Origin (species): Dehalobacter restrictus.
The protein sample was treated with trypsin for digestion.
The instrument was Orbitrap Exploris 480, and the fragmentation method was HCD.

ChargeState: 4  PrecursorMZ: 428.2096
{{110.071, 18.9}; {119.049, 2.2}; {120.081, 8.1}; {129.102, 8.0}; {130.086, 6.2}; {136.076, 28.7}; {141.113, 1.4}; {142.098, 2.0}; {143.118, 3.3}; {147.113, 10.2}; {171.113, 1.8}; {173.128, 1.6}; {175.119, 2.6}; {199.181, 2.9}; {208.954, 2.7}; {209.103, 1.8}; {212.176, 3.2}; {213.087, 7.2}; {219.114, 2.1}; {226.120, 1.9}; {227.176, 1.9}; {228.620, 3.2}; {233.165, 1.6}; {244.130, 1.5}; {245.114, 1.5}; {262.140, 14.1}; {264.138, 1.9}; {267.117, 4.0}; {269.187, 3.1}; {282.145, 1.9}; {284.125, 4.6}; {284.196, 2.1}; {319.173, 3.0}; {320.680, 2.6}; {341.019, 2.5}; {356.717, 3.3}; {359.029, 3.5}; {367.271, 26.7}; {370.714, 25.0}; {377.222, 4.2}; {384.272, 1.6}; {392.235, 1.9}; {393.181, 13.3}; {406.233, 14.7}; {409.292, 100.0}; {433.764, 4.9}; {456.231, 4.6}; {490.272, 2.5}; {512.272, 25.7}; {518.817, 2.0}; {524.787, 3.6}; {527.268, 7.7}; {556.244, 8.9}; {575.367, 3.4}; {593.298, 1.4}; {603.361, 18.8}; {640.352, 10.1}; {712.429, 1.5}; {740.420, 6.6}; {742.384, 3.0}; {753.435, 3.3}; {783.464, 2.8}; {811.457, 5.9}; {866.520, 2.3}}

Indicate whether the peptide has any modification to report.
No reportable modification.

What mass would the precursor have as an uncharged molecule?
A neutral mass of 1708.809 Da follows from (m/z − 1.00728) × 4.

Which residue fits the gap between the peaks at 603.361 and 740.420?
The match is histidine (H): gap 137.059, residue mass 137.059.

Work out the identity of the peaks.
136.076 [imm Y]; 512.272 [b9++]; 370.714 [b6++]; 110.071 [imm H]; 603.361 [b5+]; 406.233 [b7++]; 262.140 [y2+]; 393.181 [y3+]; 147.113 [y1+]; 556.244 [y4+]; 129.102 [y1-H2O+]; 213.087 [internal-PD]; 740.420 [b6+]; 130.086 [y1-NH3+]; 811.457 [b7+]; 284.125 [internal-APD]; 575.367 [a5+]; 143.118 [internal-GL-CO]; 199.181 [internal-LL-CO]; 783.464 [a7+]; 490.272 [b4+]; 284.196 [internal-GLL]; 227.176 [internal-LL]; 171.113 [internal-GL]; 209.103 [internal-HA]; 244.130 [y2-H2O+]; 712.429 [a6+]; 245.114 [y2-NH3+]

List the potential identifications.
RYGLLHAPDMYMDK, probability 99%
Another precursor seems to contribute: M(ox)TGILILAHGSR [z=3] - 175.119 [y1+]; 319.173 [y3+]; 456.231 [y4+]; 527.268 [y5+]; 640.352 [y6+]; 753.435 [y7+]; 866.520 [y8+]